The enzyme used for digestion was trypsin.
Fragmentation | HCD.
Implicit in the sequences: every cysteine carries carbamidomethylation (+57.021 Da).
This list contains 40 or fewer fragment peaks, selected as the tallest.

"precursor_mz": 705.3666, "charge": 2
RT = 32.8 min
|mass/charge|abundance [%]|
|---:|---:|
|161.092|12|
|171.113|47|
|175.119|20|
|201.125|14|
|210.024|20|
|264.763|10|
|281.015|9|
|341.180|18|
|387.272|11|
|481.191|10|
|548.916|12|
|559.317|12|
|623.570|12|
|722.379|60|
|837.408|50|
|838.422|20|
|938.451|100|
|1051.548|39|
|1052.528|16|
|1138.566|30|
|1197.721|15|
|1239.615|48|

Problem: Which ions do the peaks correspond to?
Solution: 175.119 is y1 +R; 387.272 is y3 +VI; 559.317 is y5 +GD; 722.379 is y6 +Y; 837.408 is y7 +D; 938.451 is y8 +T; 1051.548 is y9 +L; 1138.566 is y10 +S; 1239.615 is y11 +T; 171.113 is b2 +AV; 341.180 is b4-H2O

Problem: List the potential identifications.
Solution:
1. AVTSLTDYGDVIR (0.99)

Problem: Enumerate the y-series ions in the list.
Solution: y1, y3, y5, y6, y7, y8, y9, y10 and y11.

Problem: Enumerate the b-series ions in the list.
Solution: b2.

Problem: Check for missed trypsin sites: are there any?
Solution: It has none.

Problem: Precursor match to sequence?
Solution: Computed m/z 705.3672, giving -0.8 ppm error.